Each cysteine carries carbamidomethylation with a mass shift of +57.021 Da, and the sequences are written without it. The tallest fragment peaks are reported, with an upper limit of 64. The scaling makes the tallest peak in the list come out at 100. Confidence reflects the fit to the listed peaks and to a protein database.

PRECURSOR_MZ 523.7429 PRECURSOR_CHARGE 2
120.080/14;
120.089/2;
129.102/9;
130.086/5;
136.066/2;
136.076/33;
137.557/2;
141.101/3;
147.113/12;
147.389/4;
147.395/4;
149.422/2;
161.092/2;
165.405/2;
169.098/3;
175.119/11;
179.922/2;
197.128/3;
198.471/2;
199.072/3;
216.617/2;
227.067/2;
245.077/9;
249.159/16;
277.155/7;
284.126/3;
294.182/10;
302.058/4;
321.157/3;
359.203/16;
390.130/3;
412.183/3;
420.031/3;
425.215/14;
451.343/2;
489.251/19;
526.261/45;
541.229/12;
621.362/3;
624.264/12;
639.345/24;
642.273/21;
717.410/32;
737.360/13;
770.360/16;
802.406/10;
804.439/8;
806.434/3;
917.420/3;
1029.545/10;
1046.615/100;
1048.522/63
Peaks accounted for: 175.119 -> y1 +R; 425.215 -> y3 +SY; 526.261 -> y4 +T; 639.345 -> y5 +L; 802.406 -> y6 +Y; 245.077 -> b2 +ED; 321.157 -> y2-NH3; 227.067 -> b2-H2O; 390.130 -> b3-H2O; 136.076 -> Y immonium
Sequence: EDYLTSYR
Estimated probability: 0.99
Modified residues: none
Molecular formula: C46H67N11O17
Monoisotopic mass: 1045.4716 Da
Precursor mass error: -0.4 ppm
Explained intensity: 25%
Backbone bonds with an ion: 5 of 7
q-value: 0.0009

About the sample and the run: The study's record names Spodoptera frugiperda and Trichoplusia ni. Digested with trypsin. Charge deconvolution was applied to those fragments whose charge was readable.